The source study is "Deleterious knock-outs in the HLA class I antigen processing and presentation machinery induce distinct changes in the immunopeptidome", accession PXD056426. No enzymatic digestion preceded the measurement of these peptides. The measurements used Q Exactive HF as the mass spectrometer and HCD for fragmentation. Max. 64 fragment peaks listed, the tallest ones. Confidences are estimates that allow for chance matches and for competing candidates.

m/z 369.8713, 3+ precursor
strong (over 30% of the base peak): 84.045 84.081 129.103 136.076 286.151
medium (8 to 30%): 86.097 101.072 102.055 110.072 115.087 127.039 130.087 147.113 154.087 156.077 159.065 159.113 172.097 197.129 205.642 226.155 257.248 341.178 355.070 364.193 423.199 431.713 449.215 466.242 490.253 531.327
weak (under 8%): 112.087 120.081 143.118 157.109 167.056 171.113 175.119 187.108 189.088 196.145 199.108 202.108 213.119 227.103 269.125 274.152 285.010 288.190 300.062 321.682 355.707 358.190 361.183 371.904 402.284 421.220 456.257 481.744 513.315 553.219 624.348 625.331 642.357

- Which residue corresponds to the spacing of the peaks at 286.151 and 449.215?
  A gap of 163.064 fits tyrosine (Y), residue mass 163.063.

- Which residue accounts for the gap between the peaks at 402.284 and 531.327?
  That is a gap of 129.043, so it matches glutamate (E) (residue mass 129.043).

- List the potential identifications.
  REYQERVK [secure, 99%]

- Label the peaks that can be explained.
  84.045: imm(E-H2O); 84.081: imm(K-NH3); 101.072: imm(Q); 102.055: imm(E); 112.087: imm(R-NH3); 129.103: y1-H2O; 130.087: y1-NH3; 136.076: imm(Y); 147.113: y1; 269.125: b2-NH3; 286.151: b2; 321.682: y5-NH3²⁺; 364.193: p-NH3³⁺; 402.284: y3; 421.220: a3; 423.199: b6-NH3²⁺; 431.713: b6²⁺; 449.215: b3; 513.315: y4-H2O; 531.327: y4; 642.357: y5-NH3